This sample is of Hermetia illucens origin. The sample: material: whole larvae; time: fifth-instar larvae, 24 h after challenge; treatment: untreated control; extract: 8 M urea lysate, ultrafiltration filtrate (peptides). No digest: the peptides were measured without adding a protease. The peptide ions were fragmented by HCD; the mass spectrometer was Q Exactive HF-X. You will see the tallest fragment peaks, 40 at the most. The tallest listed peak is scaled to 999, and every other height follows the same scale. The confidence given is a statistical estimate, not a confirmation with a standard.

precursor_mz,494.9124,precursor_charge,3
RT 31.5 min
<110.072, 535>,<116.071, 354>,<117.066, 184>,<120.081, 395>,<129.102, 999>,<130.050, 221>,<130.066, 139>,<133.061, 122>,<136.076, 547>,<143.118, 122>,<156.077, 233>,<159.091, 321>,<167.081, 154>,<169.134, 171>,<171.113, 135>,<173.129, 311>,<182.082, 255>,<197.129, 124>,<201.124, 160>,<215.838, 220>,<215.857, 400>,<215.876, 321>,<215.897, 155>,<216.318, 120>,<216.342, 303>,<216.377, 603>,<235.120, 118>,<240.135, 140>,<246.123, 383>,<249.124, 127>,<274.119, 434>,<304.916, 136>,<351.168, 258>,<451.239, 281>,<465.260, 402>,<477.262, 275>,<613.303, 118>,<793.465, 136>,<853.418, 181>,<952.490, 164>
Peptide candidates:
1. GSISWVDKDGQKY (prob. 90%)
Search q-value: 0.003
Source protein: Uncharacterized protein (HERILL_LOCUS6156, A0A7R8ULS8)
Species: Hermetia illucens
Precursor neutral mass: 1481.715 Da
Marked peaks:
117.066	a2
136.076	immonium Y
159.091	immonium W
182.082	y1
240.135	b3-18
613.303	y10^2+
853.418	y7
952.490	y8